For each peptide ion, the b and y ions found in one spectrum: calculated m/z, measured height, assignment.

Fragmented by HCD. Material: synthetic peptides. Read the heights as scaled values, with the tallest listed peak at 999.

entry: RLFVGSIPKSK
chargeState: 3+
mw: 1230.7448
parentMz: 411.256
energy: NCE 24
mz: [147.113,230.150,234.145,270.192,286.692,287.179,330.208,330.695,358.719,362.240,417.261,459.293,516.329,543.327,572.377,573.351,659.409,660.383,716.430,773.467]
I: [50,260,60,20,30,20,40,60,50,30,260,999,90,20,330,170,50,460,90,70]
label: ["y1","y4 2+","y2","b2","y5 2+","b5 2+","y6 2+","b6 2+","y7 2+","y3","b3","y4","b4","b10 2+","y5","b5","y6","b6","y7","b7"]

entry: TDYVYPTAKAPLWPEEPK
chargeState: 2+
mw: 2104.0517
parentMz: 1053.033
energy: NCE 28
mz: [217.082,244.166,373.208,380.145,479.214,502.251,599.304,633.348,642.277,732.398,785.383,813.930,863.464,911.415,931.454,944.996,995.520,1002.509,1066.557,1110.547,1194.652,1265.689,1320.683,1366.737,1463.789,1506.763,1626.853,1861.901]
I: [60,619,70,899,759,30,989,20,360,909,190,759,160,90,20,509,529,40,390,240,240,100,90,90,999,180,120,70]
label: ["b2","y2","y3","b3","b4","y4","y5","y11 2+","b5","y13 2+","y6","y14 2+","y15 2+","b8","b16 2+","y16 2+","y8","y17 2+","y9","b10","y10","y11","b12","y12","y13","b13","y14","b16"]

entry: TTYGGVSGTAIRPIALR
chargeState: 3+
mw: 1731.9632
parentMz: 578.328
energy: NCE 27
mz: [203.103,423.187,534.338,577.854,627.388,655.899,684.410,765.941,816.465]
I: [170,10,60,250,70,220,739,999,40]
label: ["b2","b4","y10 2+","y11 2+","y12 2+","y13 2+","y14 2+","y15 2+","y16 2+"]

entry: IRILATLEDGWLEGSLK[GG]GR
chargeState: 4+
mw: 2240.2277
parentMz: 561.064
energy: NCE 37
mz: [175.119,232.140,270.192,294.185,334.726,383.277,474.278,487.275,496.361,567.398,587.362,668.445,674.394,731.416,781.529,860.458,910.572,973.543,1025.599,1082.620,1159.622,1216.643,1268.700]
I: [80,220,90,20,20,70,240,40,170,410,160,699,200,999,220,959,40,559,30,60,30,40,30]
label: ["y1","y2","b2","y4 2+","b6 2+","b3","y3","y8 2+","b4","b5","y4","b6","y5","y6","b7","y7","b8","y8","b9","b10","y9","y10","b11"]

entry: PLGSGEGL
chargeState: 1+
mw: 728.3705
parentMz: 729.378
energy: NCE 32
mz: [132.102,189.123,211.144,268.166,318.166,355.198,375.187,412.219,462.219,519.241,541.262,598.283,632.325]
I: [30,260,739,859,150,739,170,210,230,649,999,270,410]
label: ["y1","y2","b2","b3","y3","b4","y4","b5","y5","y6","b6","b7","y7"]